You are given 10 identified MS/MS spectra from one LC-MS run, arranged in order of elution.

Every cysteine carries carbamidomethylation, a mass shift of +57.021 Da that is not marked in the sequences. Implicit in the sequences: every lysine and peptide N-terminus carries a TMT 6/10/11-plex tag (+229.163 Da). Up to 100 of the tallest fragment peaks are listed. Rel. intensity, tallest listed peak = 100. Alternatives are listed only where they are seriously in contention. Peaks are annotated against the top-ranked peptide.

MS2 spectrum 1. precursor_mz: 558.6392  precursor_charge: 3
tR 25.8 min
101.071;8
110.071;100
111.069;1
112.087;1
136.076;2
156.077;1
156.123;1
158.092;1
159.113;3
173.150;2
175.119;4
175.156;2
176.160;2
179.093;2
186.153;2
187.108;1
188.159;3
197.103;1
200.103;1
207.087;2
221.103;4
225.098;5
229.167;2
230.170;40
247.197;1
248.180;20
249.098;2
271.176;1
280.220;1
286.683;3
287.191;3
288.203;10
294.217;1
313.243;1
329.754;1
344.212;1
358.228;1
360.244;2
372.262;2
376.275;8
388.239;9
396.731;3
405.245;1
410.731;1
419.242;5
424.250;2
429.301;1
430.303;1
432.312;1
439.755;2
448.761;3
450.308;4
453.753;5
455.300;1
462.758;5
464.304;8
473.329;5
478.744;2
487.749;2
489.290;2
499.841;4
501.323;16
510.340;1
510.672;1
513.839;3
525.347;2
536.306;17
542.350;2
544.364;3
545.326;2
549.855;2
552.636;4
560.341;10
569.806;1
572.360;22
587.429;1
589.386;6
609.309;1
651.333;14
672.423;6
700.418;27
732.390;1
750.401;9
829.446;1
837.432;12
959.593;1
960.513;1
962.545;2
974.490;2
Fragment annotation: y1 +K (376.28), y2 +C (536.31), y3 +D (651.33), y4 +V (750.40), y5 +S (837.43), y6 +H (974.49), y6²⁺ (487.75), b1 +G (287.19), b2 +T (388.24), b3 +I (501.32), b4 +A (572.36), b5 +Q (700.42), b6²⁺ +H (419.24), b7²⁺ +S (462.76), b9²⁺ +VD (569.81), y4-H2O (732.39), y6-H2O²⁺ (478.74), b6-NH3²⁺ (410.73), b7-H2O²⁺ (453.75), a2 (360.24), a3 (473.33), a4 (544.36), a5 (672.42), p-H2O³⁺ (552.64), int SV-CO (159.11), int SV (187.11), int HS-CO (197.10), int AQ (200.10), int HS-H2O (207.09), int HS (225.10), imm Q (101.07), imm H (110.07), whole tag (230.17)
Call: GTIAQHSVDCK
Est. probability: 99%
Intensity explained: 70%; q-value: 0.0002; Species: Oreochromis niloticus

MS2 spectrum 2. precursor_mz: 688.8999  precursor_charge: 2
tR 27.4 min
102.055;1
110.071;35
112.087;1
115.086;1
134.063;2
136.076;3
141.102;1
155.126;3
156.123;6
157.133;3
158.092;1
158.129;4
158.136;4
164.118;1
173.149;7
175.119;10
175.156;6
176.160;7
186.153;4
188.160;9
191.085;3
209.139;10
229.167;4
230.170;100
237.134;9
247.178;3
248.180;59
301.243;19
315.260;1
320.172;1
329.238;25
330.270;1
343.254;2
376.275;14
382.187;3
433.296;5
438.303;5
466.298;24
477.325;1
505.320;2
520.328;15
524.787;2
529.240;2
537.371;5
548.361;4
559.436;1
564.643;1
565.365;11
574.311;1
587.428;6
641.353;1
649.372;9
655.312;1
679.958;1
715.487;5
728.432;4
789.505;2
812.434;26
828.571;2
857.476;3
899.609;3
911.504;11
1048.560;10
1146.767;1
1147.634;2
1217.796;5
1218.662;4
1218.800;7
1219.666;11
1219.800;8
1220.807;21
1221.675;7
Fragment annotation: y1 +K (376.28), y2 +G (433.30), y3 +S (520.33), y4 +E (649.37), y5 +Y (812.43), y6 +V (911.50), y7 +H (1048.56), y7²⁺ (524.79), b1 +V (329.24), b2 +H (466.30), b3 +V (565.37), b4 +Y (728.43), b5 +E (857.48), a1 (301.24), a2 (438.30), a3 (537.37), int HVYE (529.24), imm E (102.06), imm H (110.07), imm Y (136.08), whole tag (230.17)
Call: VHVYESGK
Est. probability: 99%
Intensity explained: 55%; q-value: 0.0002

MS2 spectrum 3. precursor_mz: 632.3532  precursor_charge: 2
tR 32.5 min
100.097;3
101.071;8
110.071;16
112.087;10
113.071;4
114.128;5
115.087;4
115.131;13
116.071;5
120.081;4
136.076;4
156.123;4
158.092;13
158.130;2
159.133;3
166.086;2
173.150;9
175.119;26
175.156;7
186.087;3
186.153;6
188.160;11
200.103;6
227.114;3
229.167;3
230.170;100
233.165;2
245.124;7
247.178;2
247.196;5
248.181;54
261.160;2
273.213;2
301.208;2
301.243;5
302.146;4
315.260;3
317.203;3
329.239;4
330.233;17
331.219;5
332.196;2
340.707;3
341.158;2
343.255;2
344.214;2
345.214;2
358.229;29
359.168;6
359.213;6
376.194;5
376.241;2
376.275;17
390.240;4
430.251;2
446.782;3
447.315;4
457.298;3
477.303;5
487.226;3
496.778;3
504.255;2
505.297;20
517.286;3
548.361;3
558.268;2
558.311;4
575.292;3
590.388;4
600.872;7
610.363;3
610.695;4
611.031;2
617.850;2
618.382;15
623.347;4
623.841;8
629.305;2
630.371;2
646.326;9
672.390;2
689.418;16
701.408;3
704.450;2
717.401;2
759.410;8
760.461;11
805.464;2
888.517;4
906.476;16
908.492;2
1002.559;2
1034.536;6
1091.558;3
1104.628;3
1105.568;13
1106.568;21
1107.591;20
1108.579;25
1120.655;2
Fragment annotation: y1 +R (175.12), y4 +GGS (376.19), y5 +Q (504.26), y6 +A (575.29), y7 +A (646.33), y8 +I (759.41), y9 +F (906.48), b1 +Q (358.23), b2 +F (505.30), b3 +I (618.38), b4 +A (689.42), b5 +A (760.46), b6 +Q (888.52), b8 +GG (1002.56), y1-NH3 (158.09), y2-NH3 (245.12), y3-NH3 (302.15), y4-NH3 (359.17), y5-NH3 (487.23), y6-NH3 (558.27), y7-NH3 (629.31), b4-NH3 (672.39), a1 (330.23), a2 (477.30), a3 (590.39), p-H2O²⁺ (623.35), p-NH3²⁺ (623.84), int FIA (332.20), imm Q (101.07), imm R-NH3 (112.09), imm F (120.08), whole tag (230.17)
Call: QFIAAQGGSR
Est. probability: 99%
Intensity explained: 48%; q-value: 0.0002; Species: Oreochromis niloticus

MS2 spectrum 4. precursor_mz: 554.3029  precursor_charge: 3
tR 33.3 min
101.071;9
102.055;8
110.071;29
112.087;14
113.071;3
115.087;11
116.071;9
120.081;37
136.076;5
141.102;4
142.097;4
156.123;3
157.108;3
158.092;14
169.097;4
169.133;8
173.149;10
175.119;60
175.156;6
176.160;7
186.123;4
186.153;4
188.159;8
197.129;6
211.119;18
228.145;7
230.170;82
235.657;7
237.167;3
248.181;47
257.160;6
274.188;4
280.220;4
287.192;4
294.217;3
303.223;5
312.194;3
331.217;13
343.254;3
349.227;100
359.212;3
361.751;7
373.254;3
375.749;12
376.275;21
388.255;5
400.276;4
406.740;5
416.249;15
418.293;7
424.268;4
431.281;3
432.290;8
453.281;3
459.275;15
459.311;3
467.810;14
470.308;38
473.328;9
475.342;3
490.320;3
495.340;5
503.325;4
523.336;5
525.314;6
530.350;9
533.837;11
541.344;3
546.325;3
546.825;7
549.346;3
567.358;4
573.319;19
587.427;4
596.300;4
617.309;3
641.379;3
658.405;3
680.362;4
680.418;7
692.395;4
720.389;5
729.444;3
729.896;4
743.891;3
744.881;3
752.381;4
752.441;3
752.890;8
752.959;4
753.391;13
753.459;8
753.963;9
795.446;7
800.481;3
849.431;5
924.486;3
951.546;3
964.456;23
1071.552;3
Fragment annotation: y1 +R (175.12), y2 +V (274.19), y3 +V (373.25), y4 +P (470.31), y4²⁺ (235.66), y6²⁺ +AR (349.23), y7²⁺ +D (406.74), b1 +T (331.22), b2 +Q (459.28), b3 +N (573.32), b4 +F (720.39), b5 +E (849.43), b6 +D (964.46), b8²⁺ +AR (596.30), b11²⁺ +PVV (743.89), y1-H2O (157.11), y1-NH3 (158.09), y2-NH3 (257.16), y4-NH3 (453.28), y6-NH3 (680.42), y7-NH3 (795.45), y8-NH3 (924.49), y9-NH3 (1071.55), a1 (303.22), a2 (431.28), a4 (692.40), int ARPV (424.27), imm Q (101.07), imm E (102.06), imm R-NH3 (112.09), imm F (120.08), whole tag (230.17)
Call: TQNFEDARPVVR
Est. probability: 99%
Intensity explained: 52%; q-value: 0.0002; Species: Oreochromis niloticus
Apparently also in the isolation window: KYIAAQGPK [z=3] - y1 (376.28), y2 (473.33), y3 (530.35), y4 (658.41), y5 (729.44), y6 (800.48)

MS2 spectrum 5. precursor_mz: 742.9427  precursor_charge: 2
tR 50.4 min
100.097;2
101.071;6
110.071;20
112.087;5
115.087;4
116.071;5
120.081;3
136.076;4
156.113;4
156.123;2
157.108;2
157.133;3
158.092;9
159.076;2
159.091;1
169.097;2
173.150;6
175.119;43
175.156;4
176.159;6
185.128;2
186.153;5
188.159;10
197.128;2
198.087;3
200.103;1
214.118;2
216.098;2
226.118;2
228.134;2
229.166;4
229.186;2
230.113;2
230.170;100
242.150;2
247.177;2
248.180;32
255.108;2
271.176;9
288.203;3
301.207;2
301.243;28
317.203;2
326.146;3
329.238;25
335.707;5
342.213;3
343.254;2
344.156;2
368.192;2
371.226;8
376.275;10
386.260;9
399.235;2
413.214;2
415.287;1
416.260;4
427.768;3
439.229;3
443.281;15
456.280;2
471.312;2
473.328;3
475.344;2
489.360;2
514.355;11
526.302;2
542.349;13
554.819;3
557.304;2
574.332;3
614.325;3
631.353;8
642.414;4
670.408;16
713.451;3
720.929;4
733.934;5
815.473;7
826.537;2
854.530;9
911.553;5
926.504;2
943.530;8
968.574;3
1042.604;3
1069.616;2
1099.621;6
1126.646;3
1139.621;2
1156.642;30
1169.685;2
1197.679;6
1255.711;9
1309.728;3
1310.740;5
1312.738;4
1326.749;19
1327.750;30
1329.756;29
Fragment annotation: y1 +R (175.12), y2 +L (288.20), y4 +GA (416.26), y6 +GT (574.33), y7 +G (631.35), y9 +AL (815.47), y10 +Q (943.53), y11 +V (1042.60), y12 +G (1099.62), y13 +G (1156.64), b1 +V (329.24), b2 +G (386.26), b3 +G (443.28), b4 +V (542.35), b5 +Q (670.41), b7 +AL (854.53), b8 +G (911.55), b9 +G (968.57), b10 +T (1069.62), b11 +G (1126.65), b12 +A (1197.68), y1-H2O (157.11), y1-NH3 (158.09), y2-NH3 (271.18), y3-NH3 (342.21), y4-NH3 (399.24), y6-NH3 (557.30), y7-NH3 (614.33), y10-NH3 (926.50), y13-NH3 (1139.62), a1 (301.24), a3 (415.29), a4 (514.36), a5 (642.41), a7 (826.54), a12 (1169.69), p-H2O²⁺ (733.93), int AL-CO (157.13), int GT (159.08), int AL (185.13), int GGT-H2O (198.09), int QA (200.10), int GGV (214.12), int GGT (216.10), int VQ (228.13), int TGA (230.11), int ALG (242.15), imm Q (101.07), imm R-NH3 (112.09), whole tag (230.17)
Call: VGGVQALGGTGALR
Est. probability: 99%
Intensity explained: 60%; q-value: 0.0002; Species: Oreochromis niloticus

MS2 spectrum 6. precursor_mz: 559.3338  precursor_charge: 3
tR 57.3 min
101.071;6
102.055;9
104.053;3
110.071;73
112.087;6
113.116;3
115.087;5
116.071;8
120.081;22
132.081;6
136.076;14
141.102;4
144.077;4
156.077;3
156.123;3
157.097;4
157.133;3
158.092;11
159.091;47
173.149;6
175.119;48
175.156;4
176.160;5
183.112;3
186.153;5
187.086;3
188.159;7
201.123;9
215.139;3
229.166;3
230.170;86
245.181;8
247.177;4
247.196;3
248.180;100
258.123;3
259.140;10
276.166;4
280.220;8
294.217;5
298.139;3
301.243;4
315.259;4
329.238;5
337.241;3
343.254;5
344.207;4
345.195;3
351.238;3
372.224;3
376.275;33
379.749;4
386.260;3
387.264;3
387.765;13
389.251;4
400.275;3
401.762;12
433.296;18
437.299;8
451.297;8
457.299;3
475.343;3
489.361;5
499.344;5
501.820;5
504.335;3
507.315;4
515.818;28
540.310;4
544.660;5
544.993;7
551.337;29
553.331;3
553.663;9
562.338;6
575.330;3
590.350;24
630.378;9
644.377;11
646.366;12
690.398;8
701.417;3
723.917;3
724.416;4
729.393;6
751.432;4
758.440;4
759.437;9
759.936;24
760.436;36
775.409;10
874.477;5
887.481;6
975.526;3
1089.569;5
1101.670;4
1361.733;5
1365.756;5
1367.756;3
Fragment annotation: y1 +R (175.12), y2 +T (276.17), y3 +L (389.25), y4 +W (575.33), y5 +A (646.37), y6 +E (775.41), y7 +V (874.48), y8 +T (975.53), y9 +N (1089.57), b1²⁺ +K (294.22), b2²⁺ +N (351.24), b3²⁺ +T (401.76), b4²⁺ +V (451.30), b5²⁺ +E (515.82), b6 +A (1101.67), b6²⁺ (551.34), b7²⁺ +W (644.38), y1-NH3 (158.09), y2-NH3 (259.14), y3-NH3 (372.22), p-H2O³⁺ (553.33), p-NH3³⁺ (553.66), imm E (102.06), imm R-NH3 (112.09), imm W (159.09), whole tag (230.17)
Call: KNTVEAWLTR
Est. probability: 99%
Intensity explained: 37%; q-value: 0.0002; Species: Oreochromis niloticus

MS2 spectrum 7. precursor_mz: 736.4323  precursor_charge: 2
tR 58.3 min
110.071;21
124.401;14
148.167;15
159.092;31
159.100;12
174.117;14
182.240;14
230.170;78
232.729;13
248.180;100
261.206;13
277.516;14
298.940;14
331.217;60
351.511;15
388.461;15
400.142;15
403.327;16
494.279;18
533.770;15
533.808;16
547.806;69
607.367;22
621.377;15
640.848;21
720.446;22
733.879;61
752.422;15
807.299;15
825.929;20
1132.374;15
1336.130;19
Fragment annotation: y4 (621.38), y5 +M (752.42), b1 +T (331.22), b2 +Y (494.28), b3 +L (607.37), b4 +I (720.45), whole tag (230.17)
Call: TYLIMGTSK
Est. probability: 99%
Intensity explained: 28%; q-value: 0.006; Species: Oreochromis niloticus

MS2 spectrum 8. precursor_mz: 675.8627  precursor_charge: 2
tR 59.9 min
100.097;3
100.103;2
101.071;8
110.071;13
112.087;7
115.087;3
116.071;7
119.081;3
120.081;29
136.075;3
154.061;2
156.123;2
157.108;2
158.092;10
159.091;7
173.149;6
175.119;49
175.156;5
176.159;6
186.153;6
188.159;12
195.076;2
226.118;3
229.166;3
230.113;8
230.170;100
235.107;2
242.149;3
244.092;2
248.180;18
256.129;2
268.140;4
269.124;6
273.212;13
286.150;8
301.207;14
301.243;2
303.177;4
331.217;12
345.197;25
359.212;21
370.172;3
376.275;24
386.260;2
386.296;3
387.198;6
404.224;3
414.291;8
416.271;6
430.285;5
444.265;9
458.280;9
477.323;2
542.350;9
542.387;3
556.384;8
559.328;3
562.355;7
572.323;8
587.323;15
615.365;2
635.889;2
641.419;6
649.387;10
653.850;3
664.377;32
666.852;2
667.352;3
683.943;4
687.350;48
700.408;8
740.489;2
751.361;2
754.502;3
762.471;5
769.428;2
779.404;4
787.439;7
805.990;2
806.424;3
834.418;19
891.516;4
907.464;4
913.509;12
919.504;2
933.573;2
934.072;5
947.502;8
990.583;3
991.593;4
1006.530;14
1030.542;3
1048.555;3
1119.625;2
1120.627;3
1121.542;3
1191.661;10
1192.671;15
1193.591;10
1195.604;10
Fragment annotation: y1 +R (175.12), y2 +Q (303.18), y3 +T (404.22), y5 +FL (664.38), y6 +D (779.40), y7 +Q (907.46), y8 +V (1006.53), b1 +D (345.20), b2 +V (444.27), b3 +Q (572.32), b4 +D (687.35), b5 +F (834.42), b6 +L (947.50), b7 +T (1048.56), y1-H2O (157.11), y1-NH3 (158.09), y2-NH3 (286.15), y3-NH3 (387.20), b7-H2O (1030.54), a2 (416.27), a5 (806.42), a6 (919.50), p-H2O²⁺ (666.85), p-NH3²⁺ (667.35), imm Q (101.07), imm R-NH3 (112.09), imm F (120.08), whole tag (230.17)
Call: DVQDFLTQR
Est. probability: 99%
Intensity explained: 49%; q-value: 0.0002; Species: Oreochromis niloticus

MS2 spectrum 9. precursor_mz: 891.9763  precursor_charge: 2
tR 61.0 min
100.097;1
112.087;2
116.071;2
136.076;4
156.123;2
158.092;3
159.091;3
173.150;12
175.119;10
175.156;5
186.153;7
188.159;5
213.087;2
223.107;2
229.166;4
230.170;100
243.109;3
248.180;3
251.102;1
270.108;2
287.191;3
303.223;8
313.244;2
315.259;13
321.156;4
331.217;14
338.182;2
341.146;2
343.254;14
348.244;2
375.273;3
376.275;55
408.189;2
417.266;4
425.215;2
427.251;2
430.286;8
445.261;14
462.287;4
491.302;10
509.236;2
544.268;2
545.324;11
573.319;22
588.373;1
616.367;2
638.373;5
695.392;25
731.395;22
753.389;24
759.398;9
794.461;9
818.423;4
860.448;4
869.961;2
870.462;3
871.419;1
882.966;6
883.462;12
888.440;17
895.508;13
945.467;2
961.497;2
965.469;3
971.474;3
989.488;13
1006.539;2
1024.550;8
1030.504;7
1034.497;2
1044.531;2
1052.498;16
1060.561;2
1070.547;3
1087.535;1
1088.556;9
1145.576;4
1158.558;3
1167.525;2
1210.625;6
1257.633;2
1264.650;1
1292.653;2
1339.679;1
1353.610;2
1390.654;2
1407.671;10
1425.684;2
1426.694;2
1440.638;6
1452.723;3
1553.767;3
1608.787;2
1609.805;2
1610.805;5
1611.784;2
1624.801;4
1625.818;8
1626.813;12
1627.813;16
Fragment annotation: y1 +K (376.28), y2 +D (491.30), y3 +F (638.37), y4 +G (695.39), y5 +V (794.46), y6 +T (895.51), y7 +E (1024.55), y8 +W (1210.63), y10 +NQ (1452.72), b1 +T (331.22), b2 +N (445.26), b3 +Q (573.32), b4 +W (759.40), b5 +E (888.44), b6 +T (989.49), b7 +V (1088.56), b8 +G (1145.58), b9 +F (1292.65), b10 +D (1407.67), y7-H2O (1006.54), b2-H2O (427.25), b5-NH3 (871.42), b6-H2O (971.47), b7-H2O (1070.55), b10-NH3 (1390.65), a1 (303.22), a2 (417.27), a3 (545.32), a5 (860.45), a6 (961.50), a7 (1060.56), a9 (1264.65), p-H2O²⁺ (882.97), p-NH3²⁺ (883.46), int NQ (243.11), imm W (159.09), whole tag (230.17)
Call: TNQWETVGFDK
Est. probability: 99%
Intensity explained: 59%; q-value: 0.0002

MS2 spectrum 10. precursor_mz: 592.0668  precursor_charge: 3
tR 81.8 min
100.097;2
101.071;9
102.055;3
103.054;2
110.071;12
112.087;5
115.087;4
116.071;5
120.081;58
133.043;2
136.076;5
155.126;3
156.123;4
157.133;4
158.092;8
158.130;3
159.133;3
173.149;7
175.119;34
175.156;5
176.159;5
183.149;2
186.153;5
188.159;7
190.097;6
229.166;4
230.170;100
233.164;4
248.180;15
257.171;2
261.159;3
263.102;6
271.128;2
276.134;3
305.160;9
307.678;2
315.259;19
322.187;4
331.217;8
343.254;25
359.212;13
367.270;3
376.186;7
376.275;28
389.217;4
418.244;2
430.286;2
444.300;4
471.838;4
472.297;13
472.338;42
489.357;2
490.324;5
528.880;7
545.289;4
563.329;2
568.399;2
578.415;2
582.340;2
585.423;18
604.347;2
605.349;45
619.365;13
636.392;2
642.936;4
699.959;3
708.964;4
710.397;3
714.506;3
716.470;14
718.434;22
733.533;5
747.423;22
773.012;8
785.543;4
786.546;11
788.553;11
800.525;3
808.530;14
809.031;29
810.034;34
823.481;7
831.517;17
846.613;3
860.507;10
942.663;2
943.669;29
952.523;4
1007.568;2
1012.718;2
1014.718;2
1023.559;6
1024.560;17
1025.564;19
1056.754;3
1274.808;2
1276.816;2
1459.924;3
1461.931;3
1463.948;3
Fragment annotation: y1 +K (376.28), y2 +K (733.53), y2²⁺ (367.27), y3 +L (846.61), y4 +P (943.67), y4²⁺ (472.34), y5 +L (1056.75), y5²⁺ (528.88), y6²⁺ +L (585.42), y7²⁺ +D (642.94), y8²⁺ +F (716.47), b1 +I (343.25), b2 +F (490.32), b3 +D (605.35), b4 +L (718.43), b5 +L (831.52), b8²⁺ +PLK (699.96), a1 (315.26), int FDL (376.19), int PLK (568.40), imm F (120.08), whole tag (230.17)
Call: IFDLLPLKK
Est. probability: 99%
Intensity explained: 47%; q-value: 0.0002

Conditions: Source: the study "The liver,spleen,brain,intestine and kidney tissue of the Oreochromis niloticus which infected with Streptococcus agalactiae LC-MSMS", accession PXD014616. Species of origin: Oreochromis niloticus niloticus. Experimental condition: fraction: 10. Peptides were produced with trypsin as the protease. The measurements used Q Exactive as the mass spectrometer and HCD for fragmentation.